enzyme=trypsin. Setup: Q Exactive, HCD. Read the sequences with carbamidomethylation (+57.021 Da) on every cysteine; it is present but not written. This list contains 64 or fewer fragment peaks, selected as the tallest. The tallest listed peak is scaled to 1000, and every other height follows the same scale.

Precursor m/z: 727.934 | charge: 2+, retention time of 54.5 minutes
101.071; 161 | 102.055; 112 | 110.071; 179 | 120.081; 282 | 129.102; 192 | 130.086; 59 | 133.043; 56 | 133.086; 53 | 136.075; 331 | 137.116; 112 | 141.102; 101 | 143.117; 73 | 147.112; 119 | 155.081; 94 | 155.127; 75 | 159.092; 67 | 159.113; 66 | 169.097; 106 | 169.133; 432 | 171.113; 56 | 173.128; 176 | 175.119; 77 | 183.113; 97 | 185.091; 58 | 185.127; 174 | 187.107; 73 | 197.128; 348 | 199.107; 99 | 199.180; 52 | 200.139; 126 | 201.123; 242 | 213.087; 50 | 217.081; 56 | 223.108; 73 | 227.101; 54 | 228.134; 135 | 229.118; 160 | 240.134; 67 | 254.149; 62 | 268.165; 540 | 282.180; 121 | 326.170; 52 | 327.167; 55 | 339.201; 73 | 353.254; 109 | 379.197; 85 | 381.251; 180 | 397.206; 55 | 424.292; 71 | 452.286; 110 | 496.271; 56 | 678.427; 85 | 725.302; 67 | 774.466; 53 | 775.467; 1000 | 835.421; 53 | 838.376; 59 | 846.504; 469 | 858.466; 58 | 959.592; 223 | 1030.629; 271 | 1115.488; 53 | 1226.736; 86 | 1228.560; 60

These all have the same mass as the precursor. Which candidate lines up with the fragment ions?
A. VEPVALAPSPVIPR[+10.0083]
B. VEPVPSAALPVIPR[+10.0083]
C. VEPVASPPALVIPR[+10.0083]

Candidate A: VEPVALAPSPVIPR[+10.0083]. Matches (b and y ions) = 11 for A, 6 for B and 8 for C.

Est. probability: 0.99
Peak annotations: 102.055 is Imm-E, 185.127 is y1, 201.123 is a2, 229.118 is b2, 268.165 is internal-PVA, 282.180 is y2, 326.170 is b3, 381.251 is internal-PVAL, 397.206 is internal-EPVA, 452.286 is internal-PVALA, 496.271 is b5, 678.427 is y6, 775.467 is y7, 846.504 is y8, 959.592 is y9, 1030.629 is y10, 1226.736 is y12